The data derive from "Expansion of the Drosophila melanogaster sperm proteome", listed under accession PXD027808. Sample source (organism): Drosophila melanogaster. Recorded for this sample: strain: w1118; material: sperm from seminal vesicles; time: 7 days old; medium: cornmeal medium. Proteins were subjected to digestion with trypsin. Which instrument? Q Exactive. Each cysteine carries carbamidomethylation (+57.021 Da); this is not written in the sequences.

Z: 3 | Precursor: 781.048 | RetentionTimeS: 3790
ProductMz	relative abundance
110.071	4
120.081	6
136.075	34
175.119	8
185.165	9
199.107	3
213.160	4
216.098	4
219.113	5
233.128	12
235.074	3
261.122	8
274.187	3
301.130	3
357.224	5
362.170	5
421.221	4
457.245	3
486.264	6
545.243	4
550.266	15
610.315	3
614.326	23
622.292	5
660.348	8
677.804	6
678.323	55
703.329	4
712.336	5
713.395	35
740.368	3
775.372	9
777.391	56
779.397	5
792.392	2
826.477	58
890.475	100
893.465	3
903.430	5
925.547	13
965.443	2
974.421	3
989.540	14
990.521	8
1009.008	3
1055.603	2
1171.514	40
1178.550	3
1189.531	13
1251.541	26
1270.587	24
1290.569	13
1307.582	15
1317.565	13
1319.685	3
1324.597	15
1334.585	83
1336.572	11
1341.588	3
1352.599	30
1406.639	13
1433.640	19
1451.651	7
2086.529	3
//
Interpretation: YPTLYHQSM(+15.99)NTVLVQEM(+15.99)VR
Assignment confidence: 0.99
Formula: C102H161N27O32S2
Explained intensity: 75%
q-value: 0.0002
From protein: Dynein axonemal heavy chain 7 (Dhc36C, A0A6H2EJG3)
Protein positions: 3808-3826
Protein's organism: Drosophila melanogaster
Neutral mass: 2340.122 Da
Stretches of unproven order: Y1-P2, L4-H6, S8-N10
Assigned peaks: Imm-H (110.071), Imm-Y (136.075), y(1) (175.119), internal VL-28 (185.165), internal PT (199.107), internal VL (213.160), internal QS (216.098), a(2) (233.128), internal SM(+15.99) (235.074), b(2) (261.122), y(2) (274.187), internal YH (301.130), y(3)-64 (357.224), b(3) (362.170), y(3) (421.221), b(4)-18 (457.245), y(8)-18(2+) (486.264), y(4) (550.266), y(5)-64 (614.326), y(5) (678.323), y(6)-64 (713.395), internal PTLYHQ (740.368), b(6) (775.372), y(6) (777.391), y(7)-64 (826.477), y(7) (890.475), b(7) (903.430), y(8)-64 (925.547), y(8) (989.540), b(10) (1251.541), a(11) (1324.597), b(11)-18 (1334.585), b(11) (1352.599), b(12)-18 (1433.640), b(12) (1451.651)